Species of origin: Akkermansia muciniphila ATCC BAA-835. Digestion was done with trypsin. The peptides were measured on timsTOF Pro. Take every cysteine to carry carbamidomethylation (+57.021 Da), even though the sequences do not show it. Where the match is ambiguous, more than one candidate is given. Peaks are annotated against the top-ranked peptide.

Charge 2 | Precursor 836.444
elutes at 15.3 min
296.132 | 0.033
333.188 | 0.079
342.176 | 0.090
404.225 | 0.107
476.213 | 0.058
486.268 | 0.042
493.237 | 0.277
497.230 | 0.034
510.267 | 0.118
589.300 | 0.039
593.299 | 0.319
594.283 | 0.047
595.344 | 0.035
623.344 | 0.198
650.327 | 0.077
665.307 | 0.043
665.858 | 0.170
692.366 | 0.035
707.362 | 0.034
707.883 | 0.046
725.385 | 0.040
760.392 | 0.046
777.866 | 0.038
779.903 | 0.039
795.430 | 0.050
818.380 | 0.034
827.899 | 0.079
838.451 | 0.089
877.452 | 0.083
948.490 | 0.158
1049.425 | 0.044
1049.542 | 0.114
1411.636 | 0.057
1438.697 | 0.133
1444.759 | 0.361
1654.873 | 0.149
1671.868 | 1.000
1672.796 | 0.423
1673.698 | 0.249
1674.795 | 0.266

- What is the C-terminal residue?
  Arginine (R)

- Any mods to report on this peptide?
  Yes, the peptide carries oxidation on M11.

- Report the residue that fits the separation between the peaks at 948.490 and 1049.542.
  Delta = 101.052; match: threonine (T) (residue mass 101.048).

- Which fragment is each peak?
  333.188 y3, 404.225 y4, 650.327 y6, 877.452 y8, 948.490 y9, 1049.542 y10, 665.858 y13²⁺, 1444.759 y14, 779.903 y15²⁺, 342.176 b3, 510.267 b5, 623.344 b6, 795.430 b8, 486.268 y5-NH3, 493.237 b5-NH3, 707.362 b7-NH3

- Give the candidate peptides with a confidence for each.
  INNPALTAQVM[Oxidation]VASAR
Match confidence: 99%

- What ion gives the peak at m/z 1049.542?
  The identity of the m/z 1049.542 peak is y10: the last 10 residues (TAQVMVASAR), charge 1+.

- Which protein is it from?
  Meso-diaminopimelate D-dehydrogenase (Amuc_0581, B2UPE1), residues 245 to 260.

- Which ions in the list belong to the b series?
  b3, b5, b6 and b8.